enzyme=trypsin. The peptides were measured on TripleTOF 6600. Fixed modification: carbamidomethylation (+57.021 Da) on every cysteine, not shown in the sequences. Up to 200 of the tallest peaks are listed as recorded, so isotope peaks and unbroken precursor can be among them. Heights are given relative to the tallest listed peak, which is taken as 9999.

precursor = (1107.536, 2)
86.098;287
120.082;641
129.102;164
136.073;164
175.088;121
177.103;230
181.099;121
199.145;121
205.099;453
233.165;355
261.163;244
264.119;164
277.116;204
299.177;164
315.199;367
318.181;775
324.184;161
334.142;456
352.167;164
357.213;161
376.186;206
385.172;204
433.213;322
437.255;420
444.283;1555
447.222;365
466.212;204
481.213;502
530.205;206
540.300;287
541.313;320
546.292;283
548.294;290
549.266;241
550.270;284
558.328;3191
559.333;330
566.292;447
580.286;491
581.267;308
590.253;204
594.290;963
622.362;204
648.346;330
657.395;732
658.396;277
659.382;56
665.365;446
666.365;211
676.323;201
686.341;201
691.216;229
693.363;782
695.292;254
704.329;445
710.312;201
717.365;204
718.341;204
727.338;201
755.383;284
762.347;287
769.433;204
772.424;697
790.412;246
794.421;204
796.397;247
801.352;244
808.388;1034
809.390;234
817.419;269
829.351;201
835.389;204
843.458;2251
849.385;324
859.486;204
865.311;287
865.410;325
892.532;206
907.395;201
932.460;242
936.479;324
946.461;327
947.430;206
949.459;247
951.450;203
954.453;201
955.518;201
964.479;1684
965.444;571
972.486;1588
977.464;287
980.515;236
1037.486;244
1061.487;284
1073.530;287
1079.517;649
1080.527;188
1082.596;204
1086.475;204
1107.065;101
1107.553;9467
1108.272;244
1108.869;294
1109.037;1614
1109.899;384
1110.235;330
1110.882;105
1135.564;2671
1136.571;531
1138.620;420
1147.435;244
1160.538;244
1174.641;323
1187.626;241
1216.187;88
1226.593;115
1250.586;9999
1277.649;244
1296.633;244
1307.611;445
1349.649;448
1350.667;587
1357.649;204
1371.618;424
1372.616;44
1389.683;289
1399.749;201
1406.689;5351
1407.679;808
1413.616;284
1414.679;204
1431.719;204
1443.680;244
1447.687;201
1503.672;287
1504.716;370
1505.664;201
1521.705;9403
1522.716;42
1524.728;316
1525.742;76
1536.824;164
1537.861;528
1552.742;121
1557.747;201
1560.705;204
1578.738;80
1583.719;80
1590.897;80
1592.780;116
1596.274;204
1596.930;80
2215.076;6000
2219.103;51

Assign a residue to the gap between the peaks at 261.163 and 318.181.
They sit 57.018 apart, and that matches glycine (G) (residue mass 57.021).

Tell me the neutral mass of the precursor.
M = (m/z − 1.00728) × 2 = 2213.057 Da.

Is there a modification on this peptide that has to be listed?
No modifications to list.

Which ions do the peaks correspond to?
86.098 = imm. L/I | 120.082 = imm. F | 129.102 = y1-H2O | 136.073 = imm. Y | 177.103 = int. FG-CO | 205.099 = int. FG | 233.165 = a2 | 261.163 = b2 | 318.181 = b3 | 334.142 = int. GFE | 352.167 = int. FGF | 376.186 = int. FEV | 444.283 = y4 | 481.213 = int. FGFE | 558.328 = y5 | 559.333 = y5 13C | 594.290 = b5 | 657.395 = y6 | 658.396 = y6 13C | 665.365 = a6 | 666.365 = a6 13C | 693.363 = b6 | 755.383 = y7-NH3 | 772.424 = y7 | 808.388 = b7 | 809.390 = b7 13C | 843.458 = y8 | 865.410 = b8 | 936.479 = a9 | 946.461 = b9-H2O | 964.479 = b9 | 972.486 = y9 | 977.464 = y18²⁺ | 1061.487 = b10-H2O | 1079.517 = b10 | 1080.527 = b10 13C | 1135.564 = y10 | 1136.571 = y10 13C | 1250.586 = y11 | 1349.649 = y12 | 1371.618 = b12 | 1372.616 = b12 13C | 1389.683 = y13-NH3 | 1406.689 = y13 | 1503.672 = y14-H2O | 1521.705 = y14 | 1522.716 = y14 13C

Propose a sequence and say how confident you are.
1. LFGFEVDGVDYEADVNPTVK (very high)

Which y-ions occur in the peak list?
y4, y5, y6, y7, y8, y9, y10, y11, y12, y13, y14 and y18.

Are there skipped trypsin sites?
Missed cleavages: none.

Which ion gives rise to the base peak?
The ion observed at m/z 1250.586 is y11. It represents the last 11 residues (DYEADVNPTVK), charge 1+.

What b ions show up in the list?
b2, b3, b5, b6, b7, b8, b9, b10 and b12.